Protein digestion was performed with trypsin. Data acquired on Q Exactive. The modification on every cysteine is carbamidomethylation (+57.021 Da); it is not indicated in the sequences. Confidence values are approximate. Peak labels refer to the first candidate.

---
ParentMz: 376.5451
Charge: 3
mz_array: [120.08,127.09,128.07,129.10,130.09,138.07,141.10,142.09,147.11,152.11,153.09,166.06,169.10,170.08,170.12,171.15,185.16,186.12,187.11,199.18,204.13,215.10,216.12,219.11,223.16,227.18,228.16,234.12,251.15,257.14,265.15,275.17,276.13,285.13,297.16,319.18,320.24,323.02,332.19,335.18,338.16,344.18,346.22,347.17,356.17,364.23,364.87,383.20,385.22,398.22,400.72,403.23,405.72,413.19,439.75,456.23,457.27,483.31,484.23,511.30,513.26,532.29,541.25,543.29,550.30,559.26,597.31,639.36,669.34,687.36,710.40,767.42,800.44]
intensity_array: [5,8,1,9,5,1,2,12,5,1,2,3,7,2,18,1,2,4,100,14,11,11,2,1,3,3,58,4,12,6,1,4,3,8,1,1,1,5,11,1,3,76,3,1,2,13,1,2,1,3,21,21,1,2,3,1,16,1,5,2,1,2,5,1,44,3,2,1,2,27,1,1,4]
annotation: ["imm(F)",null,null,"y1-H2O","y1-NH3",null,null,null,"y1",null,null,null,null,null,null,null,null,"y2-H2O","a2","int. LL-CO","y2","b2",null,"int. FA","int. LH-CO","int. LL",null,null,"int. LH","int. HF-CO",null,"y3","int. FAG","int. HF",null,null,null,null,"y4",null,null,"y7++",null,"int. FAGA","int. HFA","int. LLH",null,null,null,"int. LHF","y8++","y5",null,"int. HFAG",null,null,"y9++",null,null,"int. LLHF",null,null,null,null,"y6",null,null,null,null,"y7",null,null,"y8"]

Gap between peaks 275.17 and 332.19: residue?
Gap: 57.02 | Match: glycine (G) | Residue mass: 57.02

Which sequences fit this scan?
DVLLHFAGAGK (99%)